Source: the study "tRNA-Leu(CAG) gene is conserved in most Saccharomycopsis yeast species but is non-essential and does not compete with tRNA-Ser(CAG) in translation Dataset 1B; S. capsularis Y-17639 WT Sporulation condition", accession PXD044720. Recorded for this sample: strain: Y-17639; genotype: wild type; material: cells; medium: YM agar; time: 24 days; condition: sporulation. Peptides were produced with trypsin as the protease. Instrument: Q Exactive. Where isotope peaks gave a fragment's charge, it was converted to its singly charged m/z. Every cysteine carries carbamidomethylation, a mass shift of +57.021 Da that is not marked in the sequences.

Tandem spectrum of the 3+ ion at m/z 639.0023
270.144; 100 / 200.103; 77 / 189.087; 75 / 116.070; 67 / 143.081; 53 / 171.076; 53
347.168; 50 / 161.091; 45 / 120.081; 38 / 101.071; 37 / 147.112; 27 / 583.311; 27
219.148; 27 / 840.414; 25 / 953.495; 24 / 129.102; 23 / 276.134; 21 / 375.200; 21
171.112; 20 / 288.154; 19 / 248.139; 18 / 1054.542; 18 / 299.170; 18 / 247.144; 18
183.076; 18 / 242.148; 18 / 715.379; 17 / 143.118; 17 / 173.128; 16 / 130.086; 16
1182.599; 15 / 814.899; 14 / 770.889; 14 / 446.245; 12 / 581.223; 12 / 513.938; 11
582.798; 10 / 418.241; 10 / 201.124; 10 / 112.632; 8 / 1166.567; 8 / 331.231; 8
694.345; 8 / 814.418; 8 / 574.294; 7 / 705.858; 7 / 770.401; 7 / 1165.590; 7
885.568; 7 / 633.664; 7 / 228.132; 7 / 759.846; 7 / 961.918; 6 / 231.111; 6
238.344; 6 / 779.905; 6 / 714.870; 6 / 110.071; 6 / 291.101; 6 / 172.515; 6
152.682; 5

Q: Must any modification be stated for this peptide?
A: No, nothing to report.

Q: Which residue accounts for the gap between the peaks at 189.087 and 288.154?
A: Gap: 99.067 | Match: valine (V) | Residue mass: 99.068

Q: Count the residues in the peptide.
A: The peptide has 17 residues.

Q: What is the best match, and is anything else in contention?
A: STVAQFVQTLEQHDALK, high

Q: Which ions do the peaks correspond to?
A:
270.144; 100 b3-H2O / 200.103; 77 int(AQ) / 189.087; 75 b2 / 116.070; 67 n/a / 143.081; 53 n/a / 171.076; 53 b2-H2O
347.168; 50 int(AQF) / 161.091; 45 a2 / 120.081; 38 imm(F) / 101.071; 37 imm(Q) / 147.112; 27 y1 / 583.311; 27 y5
219.148; 27 int(FV-CO) / 840.414; 25 y7 / 953.495; 24 y8 / 129.102; 23 y1-H2O / 276.134; 21 int(QF) / 375.200; 21 int(QFV)
171.112; 20 int(VA) / 288.154; 19 b3 / 248.139; 18 int(QF-CO) / 1054.542; 18 y9 / 299.170; 18 int(VAQ) / 247.144; 18 int(FV)
183.076; 18 n/a / 242.148; 18 n/a / 715.379; 17 b7-H2O / 143.118; 17 int(VA-CO) / 173.128; 16 int(TV-CO) / 130.086; 16 y1-NH3
1182.599; 15 y10 / 814.899; 14 n/a / 770.889; 14 n/a / 446.245; 12 n/a / 581.223; 12 n/a / 513.938; 11 n/a
582.798; 10 y10-H2O^2 / 418.241; 10 n/a / 201.124; 10 int(TV) / 112.632; 8 n/a / 1166.567; 8 n/a / 331.231; 8 y3
694.345; 8 y6-NH3 / 814.418; 8 y14^2 / 574.294; 7 n/a / 705.858; 7 y12-H2O^2 / 770.401; 7 n/a / 1165.590; 7 n/a
885.568; 7 n/a / 633.664; 7 n/a / 228.132; 7 int(VQ) / 759.846; 7 n/a / 961.918; 6 n/a / 231.111; 6 n/a
238.344; 6 n/a / 779.905; 6 n/a / 714.870; 6 y12^2 / 110.071; 6 imm(H) / 291.101; 6 n/a / 172.515; 6 n/a
152.682; 5 n/a

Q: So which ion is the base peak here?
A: At m/z 270.144 the ion is b3-H2O, which denotes the first 3 residues (STV), charge 1+ after loss of water.

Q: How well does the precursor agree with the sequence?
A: Calc. m/z 639.0022, error +0.2 ppm.